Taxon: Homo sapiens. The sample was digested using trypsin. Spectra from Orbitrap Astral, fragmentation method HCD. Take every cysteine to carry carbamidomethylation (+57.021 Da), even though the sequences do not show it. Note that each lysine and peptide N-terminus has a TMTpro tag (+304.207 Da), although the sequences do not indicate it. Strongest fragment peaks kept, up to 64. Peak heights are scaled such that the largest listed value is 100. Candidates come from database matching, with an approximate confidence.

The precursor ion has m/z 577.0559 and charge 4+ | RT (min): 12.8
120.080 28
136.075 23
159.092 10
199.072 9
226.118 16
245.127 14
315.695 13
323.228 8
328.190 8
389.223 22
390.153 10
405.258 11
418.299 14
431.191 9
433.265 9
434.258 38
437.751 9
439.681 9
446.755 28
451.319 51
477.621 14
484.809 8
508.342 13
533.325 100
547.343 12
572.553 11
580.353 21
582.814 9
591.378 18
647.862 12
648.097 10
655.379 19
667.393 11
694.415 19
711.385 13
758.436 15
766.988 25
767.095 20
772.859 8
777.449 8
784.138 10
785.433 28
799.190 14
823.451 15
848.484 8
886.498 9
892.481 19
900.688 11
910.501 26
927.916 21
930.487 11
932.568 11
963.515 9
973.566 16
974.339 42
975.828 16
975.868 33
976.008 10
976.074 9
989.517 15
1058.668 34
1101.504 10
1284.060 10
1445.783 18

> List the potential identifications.
EVPFADLSNMEIGM[Oxidation]K
Estimated probability: 98%

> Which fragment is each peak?
y1 at 451.319 | y3 at 655.379 | y3(2+) at 328.190 | b1 at 434.258 | b2 at 533.325 | b4 at 777.449 | b5 at 848.484 | b6 at 963.515 | y3-CH4SO at 591.378 | parent-H2O(4+) at 572.553 | internal-PFAD at 431.191 | imm(F) at 120.080

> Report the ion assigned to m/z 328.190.
The signal at m/z 328.190 is annotated y3(2+): the last 3 residues (GMK), charge 2+.

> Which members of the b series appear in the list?
b1, b2, b4, b5 and b6.

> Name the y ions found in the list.
y1 and y3.

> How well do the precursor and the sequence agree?
Theoretical m/z 577.0570; mass error -2.0 ppm.